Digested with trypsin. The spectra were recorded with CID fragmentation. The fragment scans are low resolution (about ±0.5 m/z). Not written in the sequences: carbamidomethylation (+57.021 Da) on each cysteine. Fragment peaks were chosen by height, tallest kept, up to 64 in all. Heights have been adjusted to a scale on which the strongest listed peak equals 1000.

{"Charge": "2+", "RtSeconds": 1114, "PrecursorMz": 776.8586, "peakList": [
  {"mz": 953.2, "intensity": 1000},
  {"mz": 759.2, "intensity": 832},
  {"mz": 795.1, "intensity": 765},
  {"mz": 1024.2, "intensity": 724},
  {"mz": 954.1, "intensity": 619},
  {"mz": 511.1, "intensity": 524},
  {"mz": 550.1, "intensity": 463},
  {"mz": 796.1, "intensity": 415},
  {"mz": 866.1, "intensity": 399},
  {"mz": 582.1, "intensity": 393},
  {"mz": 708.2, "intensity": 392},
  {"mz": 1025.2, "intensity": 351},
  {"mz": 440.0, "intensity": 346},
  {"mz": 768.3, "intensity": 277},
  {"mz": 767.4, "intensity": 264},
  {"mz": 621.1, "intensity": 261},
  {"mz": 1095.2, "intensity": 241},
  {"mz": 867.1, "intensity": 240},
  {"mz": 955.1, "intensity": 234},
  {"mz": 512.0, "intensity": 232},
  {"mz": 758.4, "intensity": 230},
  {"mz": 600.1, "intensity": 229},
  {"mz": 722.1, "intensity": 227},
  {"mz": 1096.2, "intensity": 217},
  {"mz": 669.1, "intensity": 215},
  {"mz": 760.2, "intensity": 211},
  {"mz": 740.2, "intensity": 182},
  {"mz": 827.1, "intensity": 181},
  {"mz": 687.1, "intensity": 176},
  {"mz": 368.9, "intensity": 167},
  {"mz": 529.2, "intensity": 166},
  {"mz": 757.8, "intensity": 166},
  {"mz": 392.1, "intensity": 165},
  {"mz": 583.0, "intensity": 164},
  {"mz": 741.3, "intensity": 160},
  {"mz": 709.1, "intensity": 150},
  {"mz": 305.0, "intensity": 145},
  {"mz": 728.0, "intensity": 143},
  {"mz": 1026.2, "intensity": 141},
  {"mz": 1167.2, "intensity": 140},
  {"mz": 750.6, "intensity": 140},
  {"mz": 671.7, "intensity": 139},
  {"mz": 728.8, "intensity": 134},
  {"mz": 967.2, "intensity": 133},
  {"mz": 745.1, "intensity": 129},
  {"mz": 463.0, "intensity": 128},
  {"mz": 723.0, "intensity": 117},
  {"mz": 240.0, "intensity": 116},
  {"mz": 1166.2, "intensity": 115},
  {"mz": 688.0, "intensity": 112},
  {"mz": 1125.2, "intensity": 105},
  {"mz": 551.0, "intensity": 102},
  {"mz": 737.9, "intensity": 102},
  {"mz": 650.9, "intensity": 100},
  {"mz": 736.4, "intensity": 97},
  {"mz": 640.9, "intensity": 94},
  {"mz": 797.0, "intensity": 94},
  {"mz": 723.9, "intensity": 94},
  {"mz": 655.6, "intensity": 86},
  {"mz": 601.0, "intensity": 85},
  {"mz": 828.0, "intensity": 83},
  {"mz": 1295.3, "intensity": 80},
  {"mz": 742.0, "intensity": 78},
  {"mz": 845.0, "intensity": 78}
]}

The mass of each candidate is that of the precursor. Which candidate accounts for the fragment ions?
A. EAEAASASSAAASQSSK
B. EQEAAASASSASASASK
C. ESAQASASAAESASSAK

Select B (EQEAAASASSASASASK). The number of matched b and y ions is 0 for A, 18 for B and 6 for C.

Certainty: almost certain
Annotation: 240.0 = b2-18; 305.0 = y3; 368.9 = b3-18; 392.1 = y4; 440.0 = b4-18; 463.0 = y5; 511.1 = b5-18; 529.2 = b5; 550.1 = y6; 551.0 = y6 iso1; 582.1 = b6-18; 600.1 = b6; 601.0 = b6 iso1; 621.1 = y7; 669.1 = b7-18; 687.1 = b7; 708.2 = y8; 709.1 = y8 iso1; 767.4 = prec-18^2; 795.1 = y9; 796.1 = y9 iso1; 827.1 = b9-18; 828.0 = b9-18 iso1; 845.0 = b9; 866.1 = y10; 867.1 = y10 iso1; 953.2 = y11; 954.1 = y11 iso1; 1024.2 = y12; 1025.2 = y12 iso1; 1095.2 = y13; 1166.2 = y14; 1295.3 = y15